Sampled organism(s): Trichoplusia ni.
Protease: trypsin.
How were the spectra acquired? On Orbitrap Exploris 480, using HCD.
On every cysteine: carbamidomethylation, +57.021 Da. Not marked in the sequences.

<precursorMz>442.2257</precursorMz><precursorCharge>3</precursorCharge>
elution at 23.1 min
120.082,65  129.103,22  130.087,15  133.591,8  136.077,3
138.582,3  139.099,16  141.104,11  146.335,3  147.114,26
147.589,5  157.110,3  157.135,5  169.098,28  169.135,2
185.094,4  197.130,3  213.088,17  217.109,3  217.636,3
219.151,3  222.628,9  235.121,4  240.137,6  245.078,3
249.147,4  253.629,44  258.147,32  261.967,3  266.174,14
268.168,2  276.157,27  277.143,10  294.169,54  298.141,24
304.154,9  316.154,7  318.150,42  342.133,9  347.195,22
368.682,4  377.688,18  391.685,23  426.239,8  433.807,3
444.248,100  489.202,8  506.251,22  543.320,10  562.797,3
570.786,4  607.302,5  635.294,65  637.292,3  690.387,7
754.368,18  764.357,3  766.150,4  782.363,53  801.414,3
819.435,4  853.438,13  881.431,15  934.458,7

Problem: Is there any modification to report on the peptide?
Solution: No, nothing to report.

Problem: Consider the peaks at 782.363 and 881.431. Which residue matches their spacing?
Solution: Spacing 99.068 -> valine (V), residue mass 99.068.

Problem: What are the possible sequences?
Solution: RHPDEFVPAEK
Assignment confidence: 0.99

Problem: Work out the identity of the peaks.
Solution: 444.248 [y4]; 635.294 [b5]; 120.082 [imm F]; 294.169 [b2]; 782.363 [b6]; 253.629 [b4(2+)]; 318.150 [b5(2+)]; 258.147 [y2-H2O]; 169.098 [int PA]; 276.157 [y2]; 147.114 [y1]; 298.141 [int PAE]; 391.685 [b6(2+)]; 129.103 [y1-H2O]; 506.251 [b4]; 347.195 [y3]; 754.368 [a6]; 213.088 [int PD]; 130.087 [y1-NH3]; 881.431 [b7]; 266.174 [a2]; 853.438 [a7]; 141.104 [int PA-CO]; 277.143 [b2-NH3]; 543.320 [y5]; 342.133 [int PDE]; 222.628 [y4(2+)]; 426.239 [y4-H2O]; 489.202 [int PDEF]; 934.458 [y8]; 690.387 [y6]; 147.589 [b2(2+)]; 607.302 [a5]; 185.094 [int PD-CO]; 819.435 [y7]; 235.121 [int HP]; 197.130 [int VP]; 764.357 [b6-H2O]; 801.414 [y7-H2O]; 138.582 [y2(2+)]; 245.078 [int DE]; 268.168 [int VPA]; 169.135 [int VP-CO]